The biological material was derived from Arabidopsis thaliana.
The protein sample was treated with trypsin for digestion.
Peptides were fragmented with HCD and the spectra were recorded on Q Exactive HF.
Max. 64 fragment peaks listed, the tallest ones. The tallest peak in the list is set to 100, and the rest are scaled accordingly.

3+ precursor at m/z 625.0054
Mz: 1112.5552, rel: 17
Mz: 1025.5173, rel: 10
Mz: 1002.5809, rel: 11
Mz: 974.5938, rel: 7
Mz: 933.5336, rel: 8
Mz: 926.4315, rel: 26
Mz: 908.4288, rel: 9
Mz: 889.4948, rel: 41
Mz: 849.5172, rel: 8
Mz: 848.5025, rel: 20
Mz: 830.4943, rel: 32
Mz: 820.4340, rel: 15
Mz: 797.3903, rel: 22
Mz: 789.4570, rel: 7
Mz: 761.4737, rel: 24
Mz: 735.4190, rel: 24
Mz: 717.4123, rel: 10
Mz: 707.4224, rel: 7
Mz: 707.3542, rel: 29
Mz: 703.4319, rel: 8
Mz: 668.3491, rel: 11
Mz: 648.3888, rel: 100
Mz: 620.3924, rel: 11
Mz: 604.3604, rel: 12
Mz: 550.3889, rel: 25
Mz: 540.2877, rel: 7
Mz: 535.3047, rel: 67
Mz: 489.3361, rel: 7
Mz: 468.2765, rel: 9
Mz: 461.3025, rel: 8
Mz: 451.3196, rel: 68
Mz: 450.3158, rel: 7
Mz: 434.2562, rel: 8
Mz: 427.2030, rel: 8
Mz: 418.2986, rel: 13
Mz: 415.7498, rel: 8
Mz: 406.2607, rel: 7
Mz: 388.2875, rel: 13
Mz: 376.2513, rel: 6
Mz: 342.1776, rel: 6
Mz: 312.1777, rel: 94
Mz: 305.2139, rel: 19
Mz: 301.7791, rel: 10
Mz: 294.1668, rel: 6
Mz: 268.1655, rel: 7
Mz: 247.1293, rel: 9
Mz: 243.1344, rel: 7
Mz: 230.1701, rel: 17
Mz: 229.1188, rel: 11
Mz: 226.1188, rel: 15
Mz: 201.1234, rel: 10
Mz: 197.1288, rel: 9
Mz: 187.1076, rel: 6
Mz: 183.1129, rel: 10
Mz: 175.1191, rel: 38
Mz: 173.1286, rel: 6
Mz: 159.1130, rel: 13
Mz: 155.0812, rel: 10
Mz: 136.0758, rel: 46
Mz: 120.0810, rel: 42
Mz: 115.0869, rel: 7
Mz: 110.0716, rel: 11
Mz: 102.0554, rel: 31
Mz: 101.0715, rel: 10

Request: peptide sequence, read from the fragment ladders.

Precursor m/z 625.0054 at 3+ works out to 1871.994 Da neutral mass.

y ions in order from the C-terminus, measured from water plus a proton (19.018):
y1 175.1191: +156.1013 = R
y2 312.1777: +137.0586 = H
y3 427.2030: +115.0253 = D
y4 540.2877: +113.0847 = L/I
y5 668.3491: +128.0614 = Q
y6 797.3903: +129.0412 = E
y7 926.4315: +129.0412 = E
Final y -> MH+: 946.57 = an open gap

In the b series, reading runs from the N-terminus and begins at a proton (1.007):
b1 406.2607: +405.2534 = T with the terminal +304.21
b2 535.3047: +129.0440 = E
b3 648.3888: +113.0841 = L/I
b4 761.4737: +113.0849 = L/I
b5 848.5025: +87.0288 = S

Across the two ladders, b 848.5025 to the complement of y 926.4315: 99.07 = V

Matched to (tmtpro)-TELLSVEEQIDHR, 1871.991 Da calc. Note that the steps do not separate L from I.

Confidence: 0.99
What each peak is: 648.3888 = b_3 | 312.1777 = y_2 | 535.3047 = b_2 | 175.1191 = y_1 | 830.4943 = b_5-H2O | 102.0554 = immonium E | 926.4315 = y_7 | 761.4737 = b_4 | 797.3903 = y_6 | 848.5025 = b_5 | 305.2139 = cleaved tag | 159.1130 = SV-CO internal | 620.3924 = a_3 | 229.1188 = VE internal | 668.3491 = y_5 | 110.0716 = immonium H | 201.1234 = LS internal | 183.1129 = LS-H2O internal | 101.0715 = immonium Q | 908.4288 = y_7-H2O | 427.2030 = y_3 | 540.2877 = y_4 | 243.1344 = EL internal | 406.2607 = b_1 | 294.1668 = y_2-H2O | 187.1076 = SV internal | 173.1286 = LS-CO internal